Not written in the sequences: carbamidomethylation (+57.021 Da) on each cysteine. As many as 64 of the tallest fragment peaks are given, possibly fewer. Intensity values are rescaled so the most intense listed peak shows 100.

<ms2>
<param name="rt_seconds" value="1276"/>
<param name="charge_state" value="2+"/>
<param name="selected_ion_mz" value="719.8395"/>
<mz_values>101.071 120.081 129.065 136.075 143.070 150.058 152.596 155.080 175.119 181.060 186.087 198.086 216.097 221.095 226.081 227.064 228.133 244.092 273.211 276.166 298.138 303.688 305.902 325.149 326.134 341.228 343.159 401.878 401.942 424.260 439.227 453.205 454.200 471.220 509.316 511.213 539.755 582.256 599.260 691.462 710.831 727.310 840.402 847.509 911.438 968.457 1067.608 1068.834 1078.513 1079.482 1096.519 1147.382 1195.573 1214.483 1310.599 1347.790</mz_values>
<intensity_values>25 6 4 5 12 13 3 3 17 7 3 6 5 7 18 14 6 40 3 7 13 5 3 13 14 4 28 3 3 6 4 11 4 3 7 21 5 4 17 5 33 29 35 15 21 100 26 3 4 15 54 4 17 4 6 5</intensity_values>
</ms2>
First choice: QDVQGALQCYTR
How sure: 99%
Modified residues: only the fixed ones
Error: -1.8 ppm
Bond coverage: 11 of 11
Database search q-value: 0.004
Precursor neutral mass: 1437.664 Da
Order not shown by the fragments: none
Ion assignments: {"y1+": 175.119, "y2+": 276.166, "y3+": 439.227, "y4+": 599.260, "y5+": 727.310, "y6+": 840.402, "y7+": 911.438, "y8+": 968.457, "y9+": 1096.519, "y10+": 1195.573, "y11+": 1310.599, "b2+": 244.092, "b3+": 343.159, "b4+": 471.220, "y9-H2O+": 1078.513, "y9-NH3+": 1079.482, "y9-H2O++": 539.755, "b2-H2O+": 226.081, "b2-NH3+": 227.064, "b3-H2O+": 325.149, "b3-NH3+": 326.134, "b4-H2O+": 453.205, "b5-NH3+": 511.213, "b6-NH3+": 582.256, "a1+": 101.071, "a2+": 216.097, "precursor-H2O++": 710.831, "int. GA": 129.065, "int. QG": 186.087, "int. VQ": 228.133, "Imm-Y": 136.075}

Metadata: Proteolysis was carried out with trypsin. The mass spectrometer was Q Exactive.